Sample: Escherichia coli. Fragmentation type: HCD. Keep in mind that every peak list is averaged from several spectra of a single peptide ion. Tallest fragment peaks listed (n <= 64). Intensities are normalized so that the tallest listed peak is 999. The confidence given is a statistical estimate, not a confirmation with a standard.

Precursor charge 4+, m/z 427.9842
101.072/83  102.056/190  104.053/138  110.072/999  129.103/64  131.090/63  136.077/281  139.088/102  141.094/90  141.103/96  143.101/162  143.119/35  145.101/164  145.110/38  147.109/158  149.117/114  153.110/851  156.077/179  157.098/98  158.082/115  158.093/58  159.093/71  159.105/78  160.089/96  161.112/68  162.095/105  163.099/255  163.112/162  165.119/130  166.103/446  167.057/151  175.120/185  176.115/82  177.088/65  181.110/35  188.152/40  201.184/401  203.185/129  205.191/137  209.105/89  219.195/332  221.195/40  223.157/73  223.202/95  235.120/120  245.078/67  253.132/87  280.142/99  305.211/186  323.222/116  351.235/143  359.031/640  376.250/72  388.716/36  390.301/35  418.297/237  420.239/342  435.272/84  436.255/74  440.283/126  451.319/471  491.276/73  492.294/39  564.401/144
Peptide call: (itraq8)-N(deam)ADEMAAHLK(itraq8)
Reliability: 99%
Mods: an iTRAQ 8-plex tag on the N-terminus, deamidation on N1 and an iTRAQ 8-plex tag on K10 | Formula: C59[13C]14H121N19[15N]2O23S | Calculated monoisotopic mass: 1707.9075 Da | Matched intensity: 26% | Bond coverage: 5 of 9 | Source protein: Aldehyde reductase YahK (yahK, P75691) | Protein positions: 227-236 | Protein's organism: Escherichia coli | Residues the ladder does not order: D3-A7
Marked peaks:
102.056 → Imm-E
104.053 → Imm-M
110.072 → Imm-H
280.142 → int AAH
305.211 → tag ion
351.235 → y3++
420.239 → b1
451.319 → y1
491.276 → b2
564.401 → y2